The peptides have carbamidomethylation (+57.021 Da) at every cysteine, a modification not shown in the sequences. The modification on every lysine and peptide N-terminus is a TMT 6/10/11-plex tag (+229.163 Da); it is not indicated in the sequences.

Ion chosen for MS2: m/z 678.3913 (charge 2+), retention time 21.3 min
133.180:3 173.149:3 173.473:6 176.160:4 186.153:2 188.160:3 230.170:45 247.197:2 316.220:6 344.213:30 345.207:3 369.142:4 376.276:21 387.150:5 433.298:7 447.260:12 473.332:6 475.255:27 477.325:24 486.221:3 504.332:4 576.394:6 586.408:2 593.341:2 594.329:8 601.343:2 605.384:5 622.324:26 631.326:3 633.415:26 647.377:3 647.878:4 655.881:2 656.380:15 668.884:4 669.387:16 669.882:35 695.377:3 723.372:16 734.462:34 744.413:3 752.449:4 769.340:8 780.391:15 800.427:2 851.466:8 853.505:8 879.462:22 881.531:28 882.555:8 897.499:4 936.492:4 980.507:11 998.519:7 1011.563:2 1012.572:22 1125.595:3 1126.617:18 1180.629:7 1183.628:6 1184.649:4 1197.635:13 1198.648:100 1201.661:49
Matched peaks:
y1 +K	376.276
y2 +T	477.325
y3 +V	576.394
y4 +G	633.415
y5 +T	734.462
y6 +F	881.531
y7 +M	1012.572
b1 +N	344.213
b2 +M	475.255
b3 +F	622.324
b4 +T	723.372
b5 +G	780.391
b6 +V	879.462
b7 +T	980.507
a1	316.220
a2	447.260
a3	594.329
a4	695.377
a6	851.466
precursor-H2O 2+	669.387
precursor-NH3 2+	669.882
cleaved tag	230.170
Suggested sequence: NMFTGVTK (99%)
Mods: only the fixed ones
Molecular formula: C55[13C]8H104N12[15N]2O16S
Precursor mass error: -0.3 ppm
From protein: Large ribosomal subunit protein uL6 alpha-beta domain-containing protein (CHLRE_12g494050v5, A8JDP4)
Species: Chlamydomonas reinhardtii
Stretches of unproven order: none

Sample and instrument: Sample organism: Chlamydomonas reinhardtii. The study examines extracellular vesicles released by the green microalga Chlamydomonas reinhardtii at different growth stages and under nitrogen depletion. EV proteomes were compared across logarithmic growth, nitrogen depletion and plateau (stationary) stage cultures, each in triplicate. Conditions of this sample: material: extracellular vesicles from culture medium. Proteins were proteolysed with trypsin. Spectra from Orbitrap Fusion, fragmentation method HCD.